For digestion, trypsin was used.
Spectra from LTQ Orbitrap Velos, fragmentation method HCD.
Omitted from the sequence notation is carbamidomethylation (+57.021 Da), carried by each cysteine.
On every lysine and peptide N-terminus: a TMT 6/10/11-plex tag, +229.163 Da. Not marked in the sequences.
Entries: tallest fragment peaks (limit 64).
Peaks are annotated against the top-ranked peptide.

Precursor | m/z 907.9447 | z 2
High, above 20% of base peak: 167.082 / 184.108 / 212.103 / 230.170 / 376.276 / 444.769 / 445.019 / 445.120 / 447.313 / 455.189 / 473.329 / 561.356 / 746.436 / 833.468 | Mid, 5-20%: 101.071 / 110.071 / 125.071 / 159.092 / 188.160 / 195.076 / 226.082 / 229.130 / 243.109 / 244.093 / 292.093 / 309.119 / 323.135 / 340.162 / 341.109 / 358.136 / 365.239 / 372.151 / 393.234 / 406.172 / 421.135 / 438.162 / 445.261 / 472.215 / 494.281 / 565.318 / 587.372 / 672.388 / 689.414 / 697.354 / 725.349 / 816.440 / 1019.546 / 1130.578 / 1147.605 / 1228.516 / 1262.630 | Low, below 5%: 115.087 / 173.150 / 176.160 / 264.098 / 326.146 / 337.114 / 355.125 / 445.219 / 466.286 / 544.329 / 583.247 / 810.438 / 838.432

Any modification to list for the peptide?
Negative.

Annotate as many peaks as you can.
mz,ion
376.276,y1
473.329,y2
587.372,y3
393.234,b1
494.281,b2
565.318,b3
725.349,b4
838.432,b5
1228.516,b8
365.239,a1
466.286,a2
697.354,a4
810.438,a5
230.170,tag ion

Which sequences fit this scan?
YTACLCDDNPK (confidence 99%)

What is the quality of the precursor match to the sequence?
The theoretical m/z is 907.9445, which gives an error of +0.2 ppm.

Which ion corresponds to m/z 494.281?
The ion b2 accounts for m/z 494.281: the first 2 residues (YT), charge 1+.

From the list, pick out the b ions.
b1, b2, b3, b4, b5 and b8.

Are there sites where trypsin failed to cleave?
No missed cleavages.